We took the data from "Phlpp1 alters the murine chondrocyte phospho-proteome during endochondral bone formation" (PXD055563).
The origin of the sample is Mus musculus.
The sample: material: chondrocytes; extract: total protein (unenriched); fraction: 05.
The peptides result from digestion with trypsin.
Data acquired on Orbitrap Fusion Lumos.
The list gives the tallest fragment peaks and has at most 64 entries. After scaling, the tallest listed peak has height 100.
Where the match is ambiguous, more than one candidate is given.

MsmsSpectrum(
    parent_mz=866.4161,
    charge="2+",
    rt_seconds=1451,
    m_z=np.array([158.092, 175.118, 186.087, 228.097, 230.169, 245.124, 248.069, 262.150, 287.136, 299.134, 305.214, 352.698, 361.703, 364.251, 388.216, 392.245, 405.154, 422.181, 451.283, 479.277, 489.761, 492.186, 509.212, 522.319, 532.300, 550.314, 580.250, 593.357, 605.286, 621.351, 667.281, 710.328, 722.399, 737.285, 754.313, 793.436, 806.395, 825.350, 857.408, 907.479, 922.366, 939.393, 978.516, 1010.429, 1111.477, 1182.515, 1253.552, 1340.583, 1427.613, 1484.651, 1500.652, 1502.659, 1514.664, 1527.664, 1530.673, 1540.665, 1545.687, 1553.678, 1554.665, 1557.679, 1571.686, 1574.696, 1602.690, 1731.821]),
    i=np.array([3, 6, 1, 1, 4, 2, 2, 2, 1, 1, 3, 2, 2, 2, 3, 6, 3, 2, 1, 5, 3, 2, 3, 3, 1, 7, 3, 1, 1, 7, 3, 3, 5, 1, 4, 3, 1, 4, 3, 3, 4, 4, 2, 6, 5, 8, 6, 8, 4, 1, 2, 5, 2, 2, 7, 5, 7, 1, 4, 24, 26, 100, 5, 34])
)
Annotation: 158.092 (y1-NH3) | 175.118 (y1) | 245.124 (y2-NH3) | 262.150 (y2) | 287.136 (TAN internal) | 305.214 (intact tag) | 364.251 (a1) | 392.245 (b1) | 405.154 (y3-NH3) | 422.181 (y3) | 451.283 (a2) | 479.277 (b2) | 492.186 (y4-NH3) | 509.212 (y4) | 522.319 (a3) | 532.300 (b3-H2O) | 550.314 (b3) | 580.250 (y5) | 593.357 (a4) | 621.351 (b4) | 667.281 (y6) | 722.399 (b5) | 737.285 (y7-NH3) | 754.313 (y7) | 793.436 (b6) | 825.350 (y8) | 857.408 (p-H2O²⁺) | 907.479 (b7) | 922.366 (y9-NH3) | 939.393 (y9) | 978.516 (b8) | 1010.429 (y10) | 1111.477 (y11) | 1182.515 (y12) | 1253.552 (y13) | 1340.583 (y14) | 1731.821 (p)
Hits:
  [+304.2071]-SSAATANASSASC[+57.0215]SR, 99%
Modifications: a TMTpro tag on the N-terminus and carbamidomethylation on C13
Monoisotopic mass: 1730.8178 Da
Backbone bonds with an ion: 14 of 14
From protein: Cytoskeleton-associated protein 4 (Ckap4, Q8BMK4)
Observed mass: 1730.818 Da
Stretches of unproven order: none